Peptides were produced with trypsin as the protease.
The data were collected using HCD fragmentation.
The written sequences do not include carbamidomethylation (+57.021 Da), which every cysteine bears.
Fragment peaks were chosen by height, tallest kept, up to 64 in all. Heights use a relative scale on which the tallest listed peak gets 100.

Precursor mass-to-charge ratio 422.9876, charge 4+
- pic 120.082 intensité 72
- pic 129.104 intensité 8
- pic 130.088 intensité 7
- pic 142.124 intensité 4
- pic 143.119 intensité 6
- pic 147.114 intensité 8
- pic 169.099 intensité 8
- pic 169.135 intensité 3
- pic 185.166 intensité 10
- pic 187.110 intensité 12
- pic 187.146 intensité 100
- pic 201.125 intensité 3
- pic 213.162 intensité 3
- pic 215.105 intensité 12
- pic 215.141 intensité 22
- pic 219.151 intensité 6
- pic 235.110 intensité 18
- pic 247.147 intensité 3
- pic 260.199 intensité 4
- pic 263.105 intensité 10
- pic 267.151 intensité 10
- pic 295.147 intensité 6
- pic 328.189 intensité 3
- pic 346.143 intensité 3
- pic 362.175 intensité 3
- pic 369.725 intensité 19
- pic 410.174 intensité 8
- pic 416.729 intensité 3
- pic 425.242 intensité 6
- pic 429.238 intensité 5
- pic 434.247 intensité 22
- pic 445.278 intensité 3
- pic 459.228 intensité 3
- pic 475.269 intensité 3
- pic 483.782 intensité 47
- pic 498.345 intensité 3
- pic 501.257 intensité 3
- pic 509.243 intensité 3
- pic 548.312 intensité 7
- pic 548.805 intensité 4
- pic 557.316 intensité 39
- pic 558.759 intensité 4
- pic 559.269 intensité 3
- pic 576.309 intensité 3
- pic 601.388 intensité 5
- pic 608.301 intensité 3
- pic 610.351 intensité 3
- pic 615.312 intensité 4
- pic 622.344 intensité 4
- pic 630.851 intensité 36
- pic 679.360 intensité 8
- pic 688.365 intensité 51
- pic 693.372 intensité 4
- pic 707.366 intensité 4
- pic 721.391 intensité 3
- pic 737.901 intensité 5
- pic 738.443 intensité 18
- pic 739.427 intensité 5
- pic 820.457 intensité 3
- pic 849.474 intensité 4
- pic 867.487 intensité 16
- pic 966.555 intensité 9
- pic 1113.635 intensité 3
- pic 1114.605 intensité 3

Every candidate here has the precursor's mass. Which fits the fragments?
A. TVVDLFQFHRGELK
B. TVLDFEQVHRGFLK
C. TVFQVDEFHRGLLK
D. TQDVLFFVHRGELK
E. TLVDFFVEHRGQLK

Option E: TLVDFFVEHRGQLK.

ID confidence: high, 99%
Peak identities:
mz,ion
147.114,y1
260.199,y2
445.278,y4
601.388,y5
738.443,y6
369.725,y6^2
867.487,y7
434.247,y7^2
966.555,y8
483.782,y8^2
1113.635,y9
557.316,y9^2
630.851,y10^2
688.365,y11^2
737.901,y12^2
215.141,b2
429.238,b4
576.309,b5
129.104,y1-H2O
130.088,y1-NH3
849.474,y7-H2O
425.242,y7-H2O^2
475.269,y8-NH3^2
548.312,y9-H2O^2
548.805,y9-NH3^2
679.360,y11-H2O^2
187.146,a2
185.166,internal LV-CO
187.110,internal VD-CO
213.162,internal LV
215.105,internal VD
219.151,internal FV-CO
235.110,internal DF-CO
247.147,internal FV
263.105,internal DF
267.151,internal FF-CO
295.147,internal FF
328.189,internal LVD
362.175,internal VDF
410.174,internal DFF
509.243,internal VDFF
120.082,imm F